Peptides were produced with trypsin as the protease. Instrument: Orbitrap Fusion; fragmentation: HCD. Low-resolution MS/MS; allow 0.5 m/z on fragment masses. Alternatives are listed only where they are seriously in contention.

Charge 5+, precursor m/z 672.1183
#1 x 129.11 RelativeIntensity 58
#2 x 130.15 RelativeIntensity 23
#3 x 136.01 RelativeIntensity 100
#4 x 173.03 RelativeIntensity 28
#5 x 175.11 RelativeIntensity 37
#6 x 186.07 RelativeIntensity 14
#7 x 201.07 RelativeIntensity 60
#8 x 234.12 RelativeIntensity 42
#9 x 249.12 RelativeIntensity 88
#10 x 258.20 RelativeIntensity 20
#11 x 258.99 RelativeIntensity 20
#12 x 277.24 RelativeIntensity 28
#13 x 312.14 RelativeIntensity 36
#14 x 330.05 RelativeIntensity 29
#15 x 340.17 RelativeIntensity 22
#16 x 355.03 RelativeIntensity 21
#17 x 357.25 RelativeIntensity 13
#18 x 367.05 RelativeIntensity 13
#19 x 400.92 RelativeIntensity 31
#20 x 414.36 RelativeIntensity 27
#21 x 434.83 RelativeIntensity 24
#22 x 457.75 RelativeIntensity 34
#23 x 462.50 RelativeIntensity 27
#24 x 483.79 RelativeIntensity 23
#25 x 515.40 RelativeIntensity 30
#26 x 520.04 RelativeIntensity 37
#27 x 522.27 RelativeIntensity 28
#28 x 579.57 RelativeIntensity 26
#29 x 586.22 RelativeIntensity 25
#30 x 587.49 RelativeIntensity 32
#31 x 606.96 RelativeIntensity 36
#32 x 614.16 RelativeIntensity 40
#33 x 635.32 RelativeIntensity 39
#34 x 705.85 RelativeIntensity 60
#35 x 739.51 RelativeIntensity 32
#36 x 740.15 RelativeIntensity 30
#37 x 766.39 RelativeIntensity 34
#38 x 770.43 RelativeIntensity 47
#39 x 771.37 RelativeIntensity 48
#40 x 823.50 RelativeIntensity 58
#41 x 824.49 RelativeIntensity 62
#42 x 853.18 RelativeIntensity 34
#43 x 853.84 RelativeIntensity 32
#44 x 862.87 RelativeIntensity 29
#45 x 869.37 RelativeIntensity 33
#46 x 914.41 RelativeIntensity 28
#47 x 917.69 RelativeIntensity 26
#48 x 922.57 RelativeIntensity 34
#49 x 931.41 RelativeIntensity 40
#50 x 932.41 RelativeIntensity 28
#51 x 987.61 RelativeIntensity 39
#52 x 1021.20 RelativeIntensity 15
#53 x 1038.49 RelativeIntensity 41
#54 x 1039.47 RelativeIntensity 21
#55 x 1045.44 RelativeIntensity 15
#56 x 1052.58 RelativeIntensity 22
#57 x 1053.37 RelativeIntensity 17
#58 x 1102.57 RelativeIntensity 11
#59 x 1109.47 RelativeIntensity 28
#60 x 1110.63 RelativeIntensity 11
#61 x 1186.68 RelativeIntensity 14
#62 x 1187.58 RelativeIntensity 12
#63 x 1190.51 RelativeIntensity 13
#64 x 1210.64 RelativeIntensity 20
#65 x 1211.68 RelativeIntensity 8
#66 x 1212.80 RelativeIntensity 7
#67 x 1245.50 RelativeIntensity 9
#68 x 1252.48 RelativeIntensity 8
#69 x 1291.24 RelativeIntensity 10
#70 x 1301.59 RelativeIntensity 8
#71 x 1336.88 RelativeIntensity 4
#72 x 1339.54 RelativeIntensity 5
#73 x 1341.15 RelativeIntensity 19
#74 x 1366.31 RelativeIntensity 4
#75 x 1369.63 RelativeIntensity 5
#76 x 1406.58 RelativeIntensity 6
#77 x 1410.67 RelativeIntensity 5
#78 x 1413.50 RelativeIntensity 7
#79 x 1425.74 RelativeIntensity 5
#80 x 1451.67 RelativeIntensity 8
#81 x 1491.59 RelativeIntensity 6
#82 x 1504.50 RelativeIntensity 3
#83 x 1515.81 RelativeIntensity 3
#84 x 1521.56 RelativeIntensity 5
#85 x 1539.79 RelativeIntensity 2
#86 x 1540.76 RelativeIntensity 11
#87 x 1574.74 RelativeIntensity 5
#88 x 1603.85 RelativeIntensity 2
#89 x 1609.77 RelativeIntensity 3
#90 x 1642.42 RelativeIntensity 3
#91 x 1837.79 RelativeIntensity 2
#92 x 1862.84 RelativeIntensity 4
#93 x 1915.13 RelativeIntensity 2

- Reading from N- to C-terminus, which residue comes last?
  Residue: lysine (K).

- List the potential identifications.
  * LYAMHQEGNKNVGFDIEAETAAVKDMMESK (almost certain, 99%)

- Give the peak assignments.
  129.11 y1-H2O, 136.01 imm(Y), 234.12 y2, 249.12 a2, 277.24 b2, 330.05 b3-H2O, 434.83 y7^2, 520.04 y9^2, 606.96 b16^3, 705.85 y13^2, 740.15 y6, 770.43 y14^2, 853.18 b15^2, 1038.49 y9, 1039.47 y9 isotope, 1109.47 y10, 1110.63 y10 isotope, 1186.68 b22-H2O^2, 1210.64 y11, 1211.68 y11 isotope, 1245.50 b23^2, 1339.54 y12, 1410.67 y13, 1425.74 b13-NH3, 1521.56 y14-H2O, 1539.79 y14, 1540.76 y28^2, 1915.13 y17